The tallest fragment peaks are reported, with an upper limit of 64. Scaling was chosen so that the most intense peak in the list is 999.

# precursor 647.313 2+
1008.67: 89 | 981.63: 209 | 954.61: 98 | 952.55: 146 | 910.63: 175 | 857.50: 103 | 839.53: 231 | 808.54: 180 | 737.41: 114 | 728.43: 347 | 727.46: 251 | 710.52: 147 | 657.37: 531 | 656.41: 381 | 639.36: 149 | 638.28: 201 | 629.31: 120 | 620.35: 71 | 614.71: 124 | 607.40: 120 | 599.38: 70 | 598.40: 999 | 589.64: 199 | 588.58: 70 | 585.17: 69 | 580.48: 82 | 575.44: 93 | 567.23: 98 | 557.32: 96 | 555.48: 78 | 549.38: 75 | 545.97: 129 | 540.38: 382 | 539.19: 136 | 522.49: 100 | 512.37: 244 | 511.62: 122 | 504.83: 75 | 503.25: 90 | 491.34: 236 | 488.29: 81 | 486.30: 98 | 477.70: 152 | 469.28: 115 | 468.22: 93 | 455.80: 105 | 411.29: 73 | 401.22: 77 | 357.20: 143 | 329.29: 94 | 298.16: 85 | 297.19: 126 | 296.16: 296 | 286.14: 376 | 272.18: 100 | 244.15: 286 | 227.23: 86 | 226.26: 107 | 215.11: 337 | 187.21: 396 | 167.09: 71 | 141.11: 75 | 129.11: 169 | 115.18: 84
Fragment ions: y2+ 244.15, y3+ 411.29, y4+ 567.23, y6+ 737.41, y7+ 808.54, y9++ 504.83, b2+ 215.11, b3+ 286.14, b4+ 357.20, b5+ 486.30, b6+ 557.32, b7+ 656.41, b8+ 727.46, y1-H2O+ 129.11, y2-H2O+ 226.26, y4-H2O+ 549.38, y5-H2O+ 620.35, y7-H3PO4+ 710.52, y8-H3PO4+ 839.53, y9-H3PO4++ 455.80, y10-H3PO4+ 981.63, y10-H3PO4++ 491.34, b5-H2O+ 468.22, b6-H2O+ 539.19, b10-H3PO4+ 952.55, a2+ 187.21, a4+ 329.29, y4-H3PO4+ or y8++ 469.28, y5-H3PO4+ or y10++ 540.38, prec-H3PO4++ 598.40
Putative peptide: DVAAEAVARS(+79.97)PK
Match probability: 99%
Calculated monoisotopic mass: 1292.6126 Da
Explained intensity: 57%
Backbone bonds with an ion: 9 of 11
Source protein: Protein O-mannosyl-transferase 2 (POMT2, Q9UKY4)
Taxon: Homo sapiens
Observed mass: 1292.611 Da

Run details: The material is from Homo sapiens. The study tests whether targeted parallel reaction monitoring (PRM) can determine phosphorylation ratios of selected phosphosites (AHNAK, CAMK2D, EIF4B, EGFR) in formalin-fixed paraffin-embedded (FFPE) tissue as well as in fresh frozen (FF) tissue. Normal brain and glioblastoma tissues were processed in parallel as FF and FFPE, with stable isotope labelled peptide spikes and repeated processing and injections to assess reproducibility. Instrument = Orbitrap Fusion Lumos. Fragment m/z values are accurate only to about 0.5.